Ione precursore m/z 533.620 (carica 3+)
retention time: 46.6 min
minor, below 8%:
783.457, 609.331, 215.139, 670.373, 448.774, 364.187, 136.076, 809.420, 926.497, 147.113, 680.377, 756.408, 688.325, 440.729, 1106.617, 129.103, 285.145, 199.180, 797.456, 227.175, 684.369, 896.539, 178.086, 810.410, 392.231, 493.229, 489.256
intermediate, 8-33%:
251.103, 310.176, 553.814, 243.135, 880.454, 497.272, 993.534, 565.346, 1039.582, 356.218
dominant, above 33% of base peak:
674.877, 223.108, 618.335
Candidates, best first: {"SYLEILAEVRDYK": "near certain"}
Modifications: none; Elemental formula: C73H115N17O23; Theoretical neutral mass: 1597.8352 Da; Intensity explained: 86%; Bond coverage: 10 of 12; Order not shown by the fragments: V9-D11
What each peak is: 674.877: y11^2+, 223.108: a2, 618.335: y10^2+, 251.103: b2, 310.176: y2, 553.814: y9^2+, 243.135: internal LE, 880.454: y7, 497.272: y8^2+, 993.534: y8, 356.218: internal LEI, 609.331: y10-H2O^2+, 215.139: internal LE-CO, 364.187: b3, 136.076: Y immonium, 809.420: y6, 147.113: y1, 680.377: y5, 756.408: y12^2+, 440.729: y7^2+, 1106.617: y9, 129.103: y1-H2O, 199.180: internal IL-CO, 227.175: internal IL, 493.229: b4

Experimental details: The sample: run type: standard. Which fragmentation method? HCD. Source: synthetic peptides.